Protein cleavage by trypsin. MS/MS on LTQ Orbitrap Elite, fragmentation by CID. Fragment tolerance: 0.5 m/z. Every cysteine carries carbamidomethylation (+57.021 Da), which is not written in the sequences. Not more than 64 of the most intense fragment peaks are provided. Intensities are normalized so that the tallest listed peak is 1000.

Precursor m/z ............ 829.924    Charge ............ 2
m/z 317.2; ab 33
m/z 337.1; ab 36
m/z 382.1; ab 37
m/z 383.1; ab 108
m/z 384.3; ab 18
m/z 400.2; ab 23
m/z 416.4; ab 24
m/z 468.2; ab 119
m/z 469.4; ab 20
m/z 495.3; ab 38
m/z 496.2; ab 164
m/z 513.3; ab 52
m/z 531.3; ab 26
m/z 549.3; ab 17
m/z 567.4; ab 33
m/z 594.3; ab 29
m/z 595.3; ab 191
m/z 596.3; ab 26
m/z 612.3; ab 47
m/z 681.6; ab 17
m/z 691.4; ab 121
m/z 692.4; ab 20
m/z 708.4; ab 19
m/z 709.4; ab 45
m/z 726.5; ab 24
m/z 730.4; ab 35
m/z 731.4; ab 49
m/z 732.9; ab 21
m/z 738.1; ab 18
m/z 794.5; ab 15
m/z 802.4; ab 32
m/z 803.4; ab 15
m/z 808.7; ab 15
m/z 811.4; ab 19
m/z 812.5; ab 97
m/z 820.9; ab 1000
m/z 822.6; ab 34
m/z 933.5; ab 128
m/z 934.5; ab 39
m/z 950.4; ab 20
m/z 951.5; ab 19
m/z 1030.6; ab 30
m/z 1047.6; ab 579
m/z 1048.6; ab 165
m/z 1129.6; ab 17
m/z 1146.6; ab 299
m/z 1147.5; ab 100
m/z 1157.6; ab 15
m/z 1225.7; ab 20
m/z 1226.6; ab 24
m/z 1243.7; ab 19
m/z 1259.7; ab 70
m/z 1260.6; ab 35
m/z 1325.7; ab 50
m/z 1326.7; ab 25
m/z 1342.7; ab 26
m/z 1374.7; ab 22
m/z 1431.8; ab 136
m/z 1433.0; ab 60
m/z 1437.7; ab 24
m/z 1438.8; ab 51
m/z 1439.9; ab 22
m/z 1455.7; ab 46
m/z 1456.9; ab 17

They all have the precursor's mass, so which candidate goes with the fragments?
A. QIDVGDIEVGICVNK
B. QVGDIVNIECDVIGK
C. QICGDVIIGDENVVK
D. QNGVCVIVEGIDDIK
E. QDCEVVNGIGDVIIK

Which one? B, QVGDIVNIECDVIGK.

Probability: 99%
Interpreted peaks: y3+ (317.2); y4+ (416.4); y5+ (531.3); y6+ (691.4); y8+ (933.5); y9+ (1047.6); y10+ (1146.6); y11+ (1259.7); y12+ (1374.7); y13+ (1431.8); b4+ (400.2); b5+ (513.3); b6+ (612.3); b7+ (726.5); b11+ (1243.7); b12+ (1342.7); b13+ (1455.7); y7-H2O+ (802.4); b4-H2O+ (382.1); b4-NH3+ (383.1); b5-H2O+ (495.3); b5-NH3+ (496.2); b6-H2O+ (594.3); b6-NH3+ (595.3); b7-H2O+ (708.4); b7-NH3+ (709.4); b11-H2O+ (1225.7); b11-NH3+ (1226.6); b12-NH3+ (1325.7); b13-H2O+ (1437.7); b13-NH3+ (1438.8); precursor-H2O++ (820.9); b4-NH3+ iso1 (384.3); b6-NH3+ iso1 (596.3); y6+ iso1 (692.4); y8+ iso1 (934.5); y9+ iso1 (1048.6); y10+ iso1 (1147.5); y11+ iso1 (1260.6); b12-NH3+ iso1 (1326.7); b13-NH3+ iso1 (1439.9); b13+ iso1 (1456.9)